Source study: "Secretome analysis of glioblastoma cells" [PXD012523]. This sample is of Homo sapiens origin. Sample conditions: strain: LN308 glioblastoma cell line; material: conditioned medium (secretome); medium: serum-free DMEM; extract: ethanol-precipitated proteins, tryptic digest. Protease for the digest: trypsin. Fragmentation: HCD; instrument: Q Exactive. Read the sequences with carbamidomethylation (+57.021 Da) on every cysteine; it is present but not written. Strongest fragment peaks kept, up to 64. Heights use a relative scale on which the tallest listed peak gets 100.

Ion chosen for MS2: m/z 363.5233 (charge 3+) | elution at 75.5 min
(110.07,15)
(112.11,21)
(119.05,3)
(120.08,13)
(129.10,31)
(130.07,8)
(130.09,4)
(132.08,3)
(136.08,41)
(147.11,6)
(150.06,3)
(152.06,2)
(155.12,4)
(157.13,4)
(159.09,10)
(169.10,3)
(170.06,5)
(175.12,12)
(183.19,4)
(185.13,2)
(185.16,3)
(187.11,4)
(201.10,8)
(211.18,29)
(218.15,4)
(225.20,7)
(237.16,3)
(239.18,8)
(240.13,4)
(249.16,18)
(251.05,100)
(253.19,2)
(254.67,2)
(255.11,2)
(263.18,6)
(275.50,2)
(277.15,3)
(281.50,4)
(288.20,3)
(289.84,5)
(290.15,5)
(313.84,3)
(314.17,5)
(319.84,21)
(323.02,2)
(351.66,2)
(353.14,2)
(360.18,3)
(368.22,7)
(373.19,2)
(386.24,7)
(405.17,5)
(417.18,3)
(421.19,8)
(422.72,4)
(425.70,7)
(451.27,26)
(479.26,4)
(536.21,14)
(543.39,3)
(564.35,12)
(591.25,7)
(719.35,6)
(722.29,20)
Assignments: a1 112.11, y1 150.06, imm W 159.09, a2 211.18, b2 239.18, y5-NH3²⁺ 353.14, y6-NH3²⁺ 417.18, y3 421.19, y6²⁺ 425.70, y4 536.21, y5 722.29
Suggested sequence: [+26.0157]-IVKWDRDM
Posterior probability: 70%
Measured neutral mass: 1087.548 Da